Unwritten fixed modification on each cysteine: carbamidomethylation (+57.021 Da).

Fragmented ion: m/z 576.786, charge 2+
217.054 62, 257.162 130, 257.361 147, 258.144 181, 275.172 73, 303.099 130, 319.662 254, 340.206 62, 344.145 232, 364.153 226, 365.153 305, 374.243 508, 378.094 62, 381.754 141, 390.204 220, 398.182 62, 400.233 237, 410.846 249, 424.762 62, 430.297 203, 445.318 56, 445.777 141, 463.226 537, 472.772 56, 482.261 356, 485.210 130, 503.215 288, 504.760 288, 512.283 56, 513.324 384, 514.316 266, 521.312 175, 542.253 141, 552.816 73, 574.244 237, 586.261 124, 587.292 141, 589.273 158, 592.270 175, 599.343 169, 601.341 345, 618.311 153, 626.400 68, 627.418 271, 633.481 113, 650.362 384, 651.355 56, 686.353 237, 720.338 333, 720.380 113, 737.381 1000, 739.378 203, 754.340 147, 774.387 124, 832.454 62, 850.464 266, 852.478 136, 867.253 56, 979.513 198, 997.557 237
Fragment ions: {"y(2)+ +QK": 275.172, "y(3)+ +V": 374.243, "y(4)+ +F": 521.312, "y(5)+ +E": 650.362, "y(6)+ +S": 737.381, "y(7)+ +L": 850.464, "y(8)+ +E": 979.513, "b(2)+ +(+42.01)-ME": 303.099, "b(4)+ +LS": 503.215, "y(2)-H2O+": 257.162, "y(2)-NH3+": 258.144, "y(7)-H2O+": 832.454, "b(3)-H2O+": 398.182, "b(4)-H2O+": 485.210, "int SEF": 364.153}
Call: (+42.01)-MELSEFVQK, probability 0.99
Mods: acetylation on the N-terminus; Bonds covered: 7 of 8; Residues the ladder does not order: Q8-K9

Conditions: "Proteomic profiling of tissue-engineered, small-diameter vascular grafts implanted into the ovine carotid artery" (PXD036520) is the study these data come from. This one is from Ovis aries. Proteolytic enzyme: trypsin. MS instrument: timsTOF Pro.